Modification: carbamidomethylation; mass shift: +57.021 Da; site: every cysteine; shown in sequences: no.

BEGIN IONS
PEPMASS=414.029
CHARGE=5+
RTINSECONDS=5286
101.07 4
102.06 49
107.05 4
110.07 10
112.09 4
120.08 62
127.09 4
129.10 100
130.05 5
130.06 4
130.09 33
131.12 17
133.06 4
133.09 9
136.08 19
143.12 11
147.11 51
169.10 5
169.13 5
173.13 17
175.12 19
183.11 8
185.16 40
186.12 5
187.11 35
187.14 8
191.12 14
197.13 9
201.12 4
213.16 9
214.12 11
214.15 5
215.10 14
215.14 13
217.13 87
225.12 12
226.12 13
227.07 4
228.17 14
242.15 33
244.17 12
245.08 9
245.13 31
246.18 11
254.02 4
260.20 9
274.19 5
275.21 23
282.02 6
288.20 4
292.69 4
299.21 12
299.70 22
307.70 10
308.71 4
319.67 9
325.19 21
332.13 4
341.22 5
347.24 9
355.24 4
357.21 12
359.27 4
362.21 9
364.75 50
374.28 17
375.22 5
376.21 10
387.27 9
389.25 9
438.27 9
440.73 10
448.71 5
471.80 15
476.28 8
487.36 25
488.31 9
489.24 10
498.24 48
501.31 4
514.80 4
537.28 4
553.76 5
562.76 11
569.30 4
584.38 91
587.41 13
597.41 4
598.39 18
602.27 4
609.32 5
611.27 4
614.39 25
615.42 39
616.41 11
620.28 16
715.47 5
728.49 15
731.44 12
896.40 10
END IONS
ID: VGKDHTLEDEDVIQIVKK (prob. 0.99)
PTMs: none; Theoretical neutral mass: 2065.1055 Da; Explained intensity: 38%; Protein: Developmentally-regulated GTP-binding protein 1 (DRG1, Q9Y295); Location: 350-367; Species: Homo sapiens; Residues whose order the peaks leave open: V1-H5
Peak labels: 147.11 [y1 +K]; 275.21 [y2 +K]; 374.28 [y3 +V]; 487.36 [y4 +I]; 615.42 [y5 +Q]; 364.75 [y6++ +I]; 471.80 [y8++ +DV]; 537.28 [b5]; 319.67 [b6++ +T]; 376.21 [b7++ +L]; 440.73 [b8++ +E]; 498.24 [b9++ +D]; 562.76 [b10++ +E]; 620.28 [b11++ +D]; 130.09 [y1-NH3]; 598.39 [y5-NH3]; 299.70 [y5-NH3++]; 489.24 [b9-H2O++]; 553.76 [b10-H2O++]; 611.27 [b11-H2O++]; 129.10 [a2]; 341.22 [VIQ internal]; 355.24 [IQI internal]; 101.07 [imm(Q)]; 102.06 [imm(E)]; 110.07 [imm(H)]

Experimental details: The sample was sourced from Homo sapiens. The sample: strain: primary erythroid progenitor (CFU-E) cells; material: whole cell lysate; clinical group: healthy donor; treatment: unstimulated, growth factor deprived; method: label-free LC-MS/MS, Q Exactive. Peptides were generated by digestion with trypsin. Method used for fragmentation: HCD.